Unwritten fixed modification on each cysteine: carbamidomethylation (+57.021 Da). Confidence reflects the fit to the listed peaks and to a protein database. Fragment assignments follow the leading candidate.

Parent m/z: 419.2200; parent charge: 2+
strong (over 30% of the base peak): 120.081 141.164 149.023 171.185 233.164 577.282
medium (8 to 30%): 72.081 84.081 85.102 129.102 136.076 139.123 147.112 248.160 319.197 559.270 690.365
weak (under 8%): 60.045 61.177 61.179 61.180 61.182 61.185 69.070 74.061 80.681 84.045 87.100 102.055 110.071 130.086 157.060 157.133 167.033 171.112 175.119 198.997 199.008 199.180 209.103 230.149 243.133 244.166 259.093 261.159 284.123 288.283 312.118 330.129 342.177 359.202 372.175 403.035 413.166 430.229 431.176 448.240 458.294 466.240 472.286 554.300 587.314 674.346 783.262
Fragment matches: 74.06 imm(T); 84.05 imm(E-H2O); 84.08 imm(K-NH3); 102.06 imm(E); 120.08 imm(F); 129.10 y1-H2O; 130.09 y1-NH3; 147.11 y1; 230.15 y2-H2O; 233.16 a2; 243.13 IE internal; 248.16 y2; 259.09 EE internal; 261.16 b2; 312.12 EEA-H2O internal; 319.20 y3; 330.13 EEA internal; 372.18 IEE internal; 430.23 y4-H2O; 431.18 EEAT internal; 448.24 y4; 559.27 y5-H2O; 577.28 y5; 690.37 y6
Top candidate: FIEEATK (secure, 99%)
Molecular formula: C38H60N8O13; Theoretical neutral mass: 836.4280 Da; Mass error: -3.0 ppm; Measured neutral mass: 836.425 Da; Order not shown by the fragments: none

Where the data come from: Organism(s): Schistosoma mansoni. Experimental condition: material: esophageal fragment of adult worm; time: adult, 45 days after mouse infection. The protease here was trypsin. Note that the instrument was Q Exactive HF.